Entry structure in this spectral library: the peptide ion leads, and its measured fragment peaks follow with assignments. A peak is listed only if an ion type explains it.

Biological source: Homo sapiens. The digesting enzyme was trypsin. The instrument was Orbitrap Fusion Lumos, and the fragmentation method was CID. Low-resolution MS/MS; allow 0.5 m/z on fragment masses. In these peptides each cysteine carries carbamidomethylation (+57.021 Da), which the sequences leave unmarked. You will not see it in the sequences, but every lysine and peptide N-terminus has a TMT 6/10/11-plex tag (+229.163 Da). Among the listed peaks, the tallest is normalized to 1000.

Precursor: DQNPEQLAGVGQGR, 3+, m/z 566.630
232.17/32 y2; 360.26/63 y3; 407.27/88 b5^2; 417.27/350 y4; 418.27/13 y4 iso1; 443.37/24 y9^2; 471.33/238 b6^2; 516.39/88 y5;
518.93/56 b7-H2O^2; 527.89/1000 b7^2; 573.41/349 y6; 574.38/26 y6 iso1; 587.36/78 b3; 591.90/366 b9^2; 627.37/30 y7-NH3; 641.45/468 b10^2;
644.40/164 y7; 645.32/13 y7 iso1; 669.94/124 b11^2; 757.54/55 y8; 758.42/10 y8 iso1; 762.48/21 b13^2; 813.46/30 b5; 885.59/45 y9;
941.55/63 b6
Probability correct: 99%

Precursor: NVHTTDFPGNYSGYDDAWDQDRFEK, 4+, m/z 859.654
443.30/82 b2; 449.39/375 b6^2; 522.87/306 b7^2; 526.34/87 y6^2; 580.40/78 b3; 599.75/86 b9^2; 657.01/224 b10^2; 712.50/173 y9^2;
738.47/399 b11^2; 769.92/130 y10^2; 773.11/103 b12-H2O^2; 782.07/129 b12^2; 798.19/955 y18^3; 827.39/192 y11^2; 897.53/154 b6; 909.17/128 y12^2;
937.59/491 y13^2; 981.11/744 y14^2; 1044.62/547 b7; 1053.58/63 y15-H2O^2; 1062.68/418 y15^2; 1119.62/277 y16^2; 1148.07/269 y17^2; 1196.72/1000 y18^2;
1270.01/144 y19^2; 1327.92/72 y20^2
Probability correct: 99%

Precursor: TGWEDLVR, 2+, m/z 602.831
175.11/49 y1; 387.33/648 y3; 502.37/163 y4; 574.38/54 b3; 593.89/263 prec-H2O^2; 631.34/31 y5; 675.43/80 a4; 703.41/202 b4;
818.53/1000 b5; 874.47/111 y7; 931.55/256 b6; 1030.63/238 b7; 1031.57/38 b7 iso1
Probability correct: 99%

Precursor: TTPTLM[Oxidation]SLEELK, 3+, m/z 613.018
376.34/1000 y1; 377.34/177 y1 iso1; 432.28/71 b2; 480.59/84 b7-H2O^2; 489.49/437 y2 or b7^2; 537.19/472 b8-H2O^2; 595.37/127 y8-H2O^2; 600.56/90 y3-H2O;
601.54/482 b9-H2O^2; 604.31/171 y8^2; 607.46/100 prec-H2O^3; 618.45/46 y3; 675.34/668 b10^2; 731.85/754 b11^2; 743.50/56 b5; 747.53/182 y4;
748.45/90 y4 iso1; 890.54/52 b6
Probability correct: 99%

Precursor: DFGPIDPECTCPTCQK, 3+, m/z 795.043
345.23/86 b1; 376.36/513 y1; 503.03/85 y6-H2O^2; 504.35/177 y2; 512.02/241 y6^2; 550.88/105 b8^2; 642.54/287 y8^2; 664.38/144 y3;
672.64/142 b10-H2O^2; 706.83/77 y9^2; 752.71/413 b11-H2O^2; 755.75/798 y10^2; 759.36/841 b5; 760.47/253 b5 iso1; 813.19/269 y11^2; 844.62/151 y5-H2O;
862.58/1000 y5; 863.59/576 y5 iso1; 874.56/663 b6; 875.57/411 b6 iso1; 1022.57/174 y6; 1100.64/179 b8; 1361.77/101 b10; 1362.76/98 b10 iso1;
1521.72/171 b11
Probability correct: 99%

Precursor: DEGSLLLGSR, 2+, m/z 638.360
273.20/69 y5^2; 302.15/152 y3-NH3; 319.22/83 y3; 345.26/472 b1; 415.29/135 y4-NH3; 432.32/139 y4; 446.28/159 a2; 474.29/373 b2;
531.34/58 b3; 545.43/101 y5; 590.33/51 a4; 618.39/219 b4; 629.44/1000 prec-H2O^2; 658.57/70 y6; 703.49/58 a5; 713.50/89 b5-H2O;
731.47/491 b5; 745.52/83 y7; 784.53/69 y8-H2O; 802.54/645 y8; 816.63/52 a6; 844.55/886 b6; 913.60/60 y9-H2O; 931.66/650 y9;
957.67/682 b7; 1014.66/178 b8; 1073.64/51 a9; 1083.72/94 b9-H2O; 1101.66/262 b9
Probability correct: 99%